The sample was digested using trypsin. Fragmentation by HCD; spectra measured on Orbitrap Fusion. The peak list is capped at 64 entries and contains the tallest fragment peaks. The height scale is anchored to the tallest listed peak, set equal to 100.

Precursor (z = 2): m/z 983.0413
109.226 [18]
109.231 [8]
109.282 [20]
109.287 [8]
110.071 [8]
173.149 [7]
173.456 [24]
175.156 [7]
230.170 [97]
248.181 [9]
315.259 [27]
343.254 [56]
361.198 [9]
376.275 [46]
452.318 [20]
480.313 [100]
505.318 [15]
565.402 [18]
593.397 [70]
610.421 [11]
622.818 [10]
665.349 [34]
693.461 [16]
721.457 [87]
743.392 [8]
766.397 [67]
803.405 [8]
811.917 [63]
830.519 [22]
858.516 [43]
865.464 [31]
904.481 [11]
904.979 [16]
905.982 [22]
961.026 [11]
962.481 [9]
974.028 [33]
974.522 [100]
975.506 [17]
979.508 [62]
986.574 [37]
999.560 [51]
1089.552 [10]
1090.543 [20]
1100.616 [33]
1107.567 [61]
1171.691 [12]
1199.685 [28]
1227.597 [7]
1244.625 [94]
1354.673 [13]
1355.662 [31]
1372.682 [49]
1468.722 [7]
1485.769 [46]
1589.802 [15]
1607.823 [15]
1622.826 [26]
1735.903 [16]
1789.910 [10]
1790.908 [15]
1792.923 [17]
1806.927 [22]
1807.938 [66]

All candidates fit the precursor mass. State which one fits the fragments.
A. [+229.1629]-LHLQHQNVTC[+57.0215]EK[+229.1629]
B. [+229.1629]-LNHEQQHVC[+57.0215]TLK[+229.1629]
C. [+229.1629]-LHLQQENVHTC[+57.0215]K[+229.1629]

[+229.1629]-LHLQHQNVTC[+57.0215]EK[+229.1629], candidate A.

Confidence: near certain
Identified fragments: parent-NH3++ at 974.52, b2 at 480.31, tag ion at 230.17, y8 at 1244.63, b4 at 721.46, b3 at 593.40, y4 at 766.40, y11++ at 811.92, y6 at 979.51, y7 at 1107.57, b1 at 343.25, y9 at 1372.68, y1 at 376.28, y10 at 1485.77, b5 at 858.52, b6 at 986.57, y3 at 665.35, parent-H2O++ at 974.03, b7 at 1100.62, y9-NH3 at 1355.66, y5 at 865.46, b8 at 1199.69, a1 at 315.26, y11 at 1622.83, a5 at 830.52, a2 at 452.32, y7-NH3 at 1090.54, a3 at 565.40, a4 at 693.46, b11 at 1589.80, y2 at 505.32, y9-H2O at 1354.67, a8 at 1171.69, y8++ at 622.82, y7-H2O at 1089.55, y6-NH3 at 962.48, H immonium at 110.07, y10++ at 743.39, y11-NH3++ at 803.41, y8-NH3 at 1227.60